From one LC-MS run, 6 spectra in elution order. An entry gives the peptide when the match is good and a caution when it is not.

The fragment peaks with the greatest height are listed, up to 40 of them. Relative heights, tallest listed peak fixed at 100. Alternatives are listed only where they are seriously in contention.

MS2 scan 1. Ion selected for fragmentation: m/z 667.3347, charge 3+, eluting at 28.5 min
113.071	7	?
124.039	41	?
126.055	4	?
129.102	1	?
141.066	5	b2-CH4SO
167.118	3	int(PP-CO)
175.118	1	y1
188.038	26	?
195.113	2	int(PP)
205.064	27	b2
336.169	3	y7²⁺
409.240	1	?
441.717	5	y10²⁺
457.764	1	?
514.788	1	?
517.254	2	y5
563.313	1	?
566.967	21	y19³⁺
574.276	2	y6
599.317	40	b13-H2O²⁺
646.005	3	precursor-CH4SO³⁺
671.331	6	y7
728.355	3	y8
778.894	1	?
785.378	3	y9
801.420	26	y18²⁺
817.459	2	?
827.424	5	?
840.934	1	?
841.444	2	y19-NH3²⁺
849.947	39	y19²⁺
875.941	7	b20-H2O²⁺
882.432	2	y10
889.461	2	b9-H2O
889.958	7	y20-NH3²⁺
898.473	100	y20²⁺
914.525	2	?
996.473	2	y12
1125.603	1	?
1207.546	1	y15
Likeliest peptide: GM(+15.99)PPPLR(+28.03)GGPGGPGGPGGPMGR 0.85
Precursor mass error: -2.9 ppm
Matched intensity: 76%
Organism: Homo sapiens

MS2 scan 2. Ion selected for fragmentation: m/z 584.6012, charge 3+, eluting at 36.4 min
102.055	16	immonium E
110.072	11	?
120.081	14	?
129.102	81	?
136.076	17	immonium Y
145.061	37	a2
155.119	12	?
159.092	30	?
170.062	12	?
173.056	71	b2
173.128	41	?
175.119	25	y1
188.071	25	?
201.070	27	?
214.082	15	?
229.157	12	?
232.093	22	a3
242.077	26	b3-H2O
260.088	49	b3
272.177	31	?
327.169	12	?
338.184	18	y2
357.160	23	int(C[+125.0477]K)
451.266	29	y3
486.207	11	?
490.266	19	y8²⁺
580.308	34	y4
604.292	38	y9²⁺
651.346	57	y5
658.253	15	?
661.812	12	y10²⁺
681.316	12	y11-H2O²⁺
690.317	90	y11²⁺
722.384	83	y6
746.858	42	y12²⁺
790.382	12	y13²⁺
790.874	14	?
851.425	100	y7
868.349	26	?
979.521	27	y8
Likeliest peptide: DGSLGDC[+125.0477]KEAAEIYR 0.90
Organism: Homo sapiens

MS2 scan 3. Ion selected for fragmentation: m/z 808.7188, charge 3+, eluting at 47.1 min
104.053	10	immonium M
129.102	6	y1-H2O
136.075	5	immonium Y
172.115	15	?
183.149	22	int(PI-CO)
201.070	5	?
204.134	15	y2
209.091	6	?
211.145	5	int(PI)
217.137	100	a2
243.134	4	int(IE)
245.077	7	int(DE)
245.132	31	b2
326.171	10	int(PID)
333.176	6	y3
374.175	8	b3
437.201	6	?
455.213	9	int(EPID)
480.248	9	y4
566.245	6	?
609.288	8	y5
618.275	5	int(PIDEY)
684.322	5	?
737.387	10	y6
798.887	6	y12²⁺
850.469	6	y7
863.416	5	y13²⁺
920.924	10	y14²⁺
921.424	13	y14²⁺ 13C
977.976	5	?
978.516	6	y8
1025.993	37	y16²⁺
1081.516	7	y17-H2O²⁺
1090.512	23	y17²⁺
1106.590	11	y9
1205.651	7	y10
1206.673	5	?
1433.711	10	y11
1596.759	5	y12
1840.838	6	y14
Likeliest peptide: MIEPIDEYC[+125.0477]VQQLKEFEGK 0.90
Organism: Homo sapiens

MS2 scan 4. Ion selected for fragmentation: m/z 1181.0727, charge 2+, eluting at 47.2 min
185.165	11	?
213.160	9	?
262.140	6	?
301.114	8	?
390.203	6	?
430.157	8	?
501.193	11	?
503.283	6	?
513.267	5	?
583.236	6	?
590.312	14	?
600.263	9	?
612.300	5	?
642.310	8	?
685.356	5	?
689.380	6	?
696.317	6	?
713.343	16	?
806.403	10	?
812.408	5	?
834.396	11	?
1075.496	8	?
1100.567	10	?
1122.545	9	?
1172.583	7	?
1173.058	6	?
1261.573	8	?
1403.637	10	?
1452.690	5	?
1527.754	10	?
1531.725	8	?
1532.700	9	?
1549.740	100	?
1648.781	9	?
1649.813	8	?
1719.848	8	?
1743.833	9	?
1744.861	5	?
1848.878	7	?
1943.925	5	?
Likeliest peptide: unassigned

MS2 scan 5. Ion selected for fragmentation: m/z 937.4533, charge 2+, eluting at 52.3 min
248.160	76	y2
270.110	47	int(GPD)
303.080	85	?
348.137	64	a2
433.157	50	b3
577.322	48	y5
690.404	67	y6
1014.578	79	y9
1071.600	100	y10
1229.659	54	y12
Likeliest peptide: C[+125.0477]FGPDGTGPNILTDITK 0.90
Organism: Homo sapiens

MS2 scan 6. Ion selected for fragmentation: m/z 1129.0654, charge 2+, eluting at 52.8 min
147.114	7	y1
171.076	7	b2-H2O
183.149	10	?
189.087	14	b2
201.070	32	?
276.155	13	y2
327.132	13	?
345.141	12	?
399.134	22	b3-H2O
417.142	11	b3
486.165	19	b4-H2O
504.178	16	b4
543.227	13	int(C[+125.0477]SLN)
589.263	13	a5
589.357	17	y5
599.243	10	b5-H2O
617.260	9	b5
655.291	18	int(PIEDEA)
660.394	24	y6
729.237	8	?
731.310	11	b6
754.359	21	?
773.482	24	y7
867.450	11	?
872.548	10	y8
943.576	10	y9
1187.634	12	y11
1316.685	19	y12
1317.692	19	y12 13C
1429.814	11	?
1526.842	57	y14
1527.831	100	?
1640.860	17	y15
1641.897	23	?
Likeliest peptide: STC[+125.0477]SLNPIEDEAVIASLLEK 0.90
Organism: Homo sapiens

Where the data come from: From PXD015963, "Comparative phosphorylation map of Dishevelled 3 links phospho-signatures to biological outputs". Taxonomy: Homo sapiens. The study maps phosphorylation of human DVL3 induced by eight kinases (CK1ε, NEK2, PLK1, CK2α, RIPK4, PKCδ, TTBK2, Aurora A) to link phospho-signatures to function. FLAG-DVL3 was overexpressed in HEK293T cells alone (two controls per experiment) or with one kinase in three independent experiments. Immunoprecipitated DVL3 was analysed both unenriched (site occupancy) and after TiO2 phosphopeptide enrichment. Sample conditions: strain: HEK293T; material: cells, anti-FLAG immunoprecipitate (DVL3 gel band); genotype: FLAG-DVL3 overexpression; treatment: PLK1 co-expression; extract: unenriched digest. Protein digestion was performed with trypsin. The instrument in this experiment was LTQ Orbitrap Elite; ions were fragmented by HCD.